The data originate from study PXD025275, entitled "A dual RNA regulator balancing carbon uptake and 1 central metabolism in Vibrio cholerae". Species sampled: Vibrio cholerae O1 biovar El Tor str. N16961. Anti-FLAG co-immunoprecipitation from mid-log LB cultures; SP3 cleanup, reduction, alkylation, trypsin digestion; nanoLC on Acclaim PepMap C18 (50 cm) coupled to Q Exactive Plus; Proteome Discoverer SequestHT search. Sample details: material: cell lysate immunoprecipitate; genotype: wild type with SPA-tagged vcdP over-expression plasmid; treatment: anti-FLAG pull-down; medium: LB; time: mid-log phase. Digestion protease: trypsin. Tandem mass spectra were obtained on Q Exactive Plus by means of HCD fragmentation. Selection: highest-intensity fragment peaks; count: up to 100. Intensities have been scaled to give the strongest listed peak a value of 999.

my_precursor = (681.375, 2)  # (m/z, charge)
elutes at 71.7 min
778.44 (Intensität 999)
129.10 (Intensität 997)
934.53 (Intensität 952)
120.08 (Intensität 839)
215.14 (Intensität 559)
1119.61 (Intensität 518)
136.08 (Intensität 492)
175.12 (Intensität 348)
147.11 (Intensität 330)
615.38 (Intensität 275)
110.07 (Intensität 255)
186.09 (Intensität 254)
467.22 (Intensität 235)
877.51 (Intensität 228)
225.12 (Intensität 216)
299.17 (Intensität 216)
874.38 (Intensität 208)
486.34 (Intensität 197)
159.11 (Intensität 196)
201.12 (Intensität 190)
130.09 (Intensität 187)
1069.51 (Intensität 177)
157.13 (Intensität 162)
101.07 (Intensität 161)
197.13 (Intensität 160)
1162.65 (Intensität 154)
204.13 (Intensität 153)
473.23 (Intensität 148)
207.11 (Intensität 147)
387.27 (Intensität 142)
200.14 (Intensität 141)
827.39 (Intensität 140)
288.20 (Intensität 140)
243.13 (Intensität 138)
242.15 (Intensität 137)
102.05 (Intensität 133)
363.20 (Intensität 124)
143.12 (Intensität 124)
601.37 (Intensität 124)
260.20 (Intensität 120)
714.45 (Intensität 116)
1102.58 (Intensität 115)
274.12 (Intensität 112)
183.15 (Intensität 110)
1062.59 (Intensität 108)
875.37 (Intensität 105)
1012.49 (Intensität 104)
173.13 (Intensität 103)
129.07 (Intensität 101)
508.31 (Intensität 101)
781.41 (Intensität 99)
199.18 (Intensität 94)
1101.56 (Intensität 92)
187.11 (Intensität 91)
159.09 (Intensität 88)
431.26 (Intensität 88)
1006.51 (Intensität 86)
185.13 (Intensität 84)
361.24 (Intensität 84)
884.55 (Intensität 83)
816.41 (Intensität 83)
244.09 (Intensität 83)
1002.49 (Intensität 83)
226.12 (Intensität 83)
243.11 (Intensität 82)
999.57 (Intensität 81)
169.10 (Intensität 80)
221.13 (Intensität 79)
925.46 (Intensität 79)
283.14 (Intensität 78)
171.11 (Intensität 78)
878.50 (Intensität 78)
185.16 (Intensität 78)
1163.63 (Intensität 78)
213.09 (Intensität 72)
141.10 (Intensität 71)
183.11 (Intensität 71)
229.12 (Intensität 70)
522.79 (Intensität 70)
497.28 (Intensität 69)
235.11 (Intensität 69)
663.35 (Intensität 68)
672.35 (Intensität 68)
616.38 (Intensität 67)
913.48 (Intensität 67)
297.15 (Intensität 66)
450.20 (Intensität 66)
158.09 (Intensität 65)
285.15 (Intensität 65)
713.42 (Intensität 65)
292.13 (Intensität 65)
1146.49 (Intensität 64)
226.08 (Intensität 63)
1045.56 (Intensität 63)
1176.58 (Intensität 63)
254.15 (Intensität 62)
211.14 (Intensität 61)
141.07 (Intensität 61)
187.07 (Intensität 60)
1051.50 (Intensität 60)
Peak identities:
| m/z | ion |
|---|---|
| 175.12 | y1 |
| 288.20 | y2 |
| 387.27 | y3 |
| 486.34 | y4 |
| 615.38 | y5 |
| 778.44 | y6 |
| 877.51 | y7 |
| 934.53 | y8 |
| 1062.59 | y9 |
| 1119.61 | y10 |
| 243.13 | b2 |
| 158.09 | y1-NH3 |
| 1045.56 | y9-NH3 |
| 522.79 | y9-H2O^2 |
| 1102.58 | y10-NH3 |
| 225.12 | b2-H2O |
| 467.22 | b5-H2O |
| 102.05 | a1 |
| 215.14 | a2 |
| 243.11 | int. GQG |
| 285.15 | int. QGV |
| 299.17 | int. LGQ |
| 101.07 | imm Q |
| 136.08 | imm Y |
Best match: ELGQGVYEVVLR (99%)
PTMs: none | Chemical formula: C61H100N16O19 | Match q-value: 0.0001 | Protein: Protein-export protein SecB (secB, Q9KNS8) | Position in protein: 51-62 | Protein's organism: Vibrio cholerae | Neutral mass: 1360.735 Da | Stretches of unproven order: E1-L2